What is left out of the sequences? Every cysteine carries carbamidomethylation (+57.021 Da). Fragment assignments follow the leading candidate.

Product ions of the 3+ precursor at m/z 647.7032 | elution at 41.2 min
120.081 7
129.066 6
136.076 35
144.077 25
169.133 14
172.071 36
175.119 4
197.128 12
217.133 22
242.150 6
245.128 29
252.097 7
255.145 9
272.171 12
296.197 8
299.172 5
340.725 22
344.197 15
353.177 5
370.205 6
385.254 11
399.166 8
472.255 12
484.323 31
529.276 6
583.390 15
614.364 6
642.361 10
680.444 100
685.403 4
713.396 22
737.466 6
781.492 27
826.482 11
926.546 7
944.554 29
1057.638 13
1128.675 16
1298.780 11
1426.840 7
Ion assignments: 120.081 is Imm-F, 136.076 is Imm-Y, 144.077 is a(1), 169.133 is int. PV-CO, 172.071 is b(1), 175.119 is y(1), 197.128 is int. PV, 217.133 is int. PF-CO, 242.150 is int. GLA, 245.128 is int. PF, 252.097 is b(2)-NH3, 255.145 is y(2)-NH3, 272.171 is y(2), 296.197 is int. PVV, 299.172 is int. QGL, 340.725 is y(6)++, 344.197 is int. PFV, 370.205 is int. QGLA, 385.254 is y(3), 399.166 is b(3)-NH3, 472.255 is int. PFVQ, 484.323 is y(4), 529.276 is int. PFVQG, 583.390 is y(5), 642.361 is int. PFVQGL, 680.444 is y(6), 781.492 is y(7), 926.546 is y(8)-H2O, 944.554 is y(8), 1057.638 is y(9), 1128.675 is y(10), 1298.780 is y(12), 1426.840 is y(13)
ID: (+43.01)-QPFVQGLALYTPVVLPR [probable, 85%]
Molecular formula: C92H145N23O23
Calculated monoisotopic mass: 1940.0884 Da
Precursor mass error: -0.3 ppm
Explained intensity: 91%
Backbone bonds with an ion: 13 of 16
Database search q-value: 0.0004
From protein: Angiotensinogen (AGT, P01019)
Residues: 212-228
Taxon: Homo sapiens
Residues whose order the peaks leave open: P2-V4, G6-L7

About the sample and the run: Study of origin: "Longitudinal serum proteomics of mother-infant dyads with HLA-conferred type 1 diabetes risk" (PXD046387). Organism: Homo sapiens. Conditions of this sample: material: cord blood serum; clinical group: HLA-conferred type 1 diabetes risk; time: birth. Digestion of the proteins employed trypsin. How were the spectra acquired? On Q Exactive HF, using HCD.